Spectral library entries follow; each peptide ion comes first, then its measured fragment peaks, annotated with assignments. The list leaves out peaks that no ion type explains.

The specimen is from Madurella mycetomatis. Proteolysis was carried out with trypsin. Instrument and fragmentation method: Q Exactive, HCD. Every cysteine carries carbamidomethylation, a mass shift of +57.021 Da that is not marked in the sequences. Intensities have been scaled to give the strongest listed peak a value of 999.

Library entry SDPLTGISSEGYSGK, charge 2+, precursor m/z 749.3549
147.114 157 y1
175.070 145 a2
183.149 836 int(PL-28)
186.124 197 y2-18
204.134 230 y2
211.144 631 int(PL)
215.139 190 int(LT)
291.166 418 y3
300.119 410 b3
312.190 199 int(PLT)
454.232 285 y4
511.252 544 y5
814.362 999 y8
984.465 639 y10
1085.499 867 y11
ID confidence: firm, 99%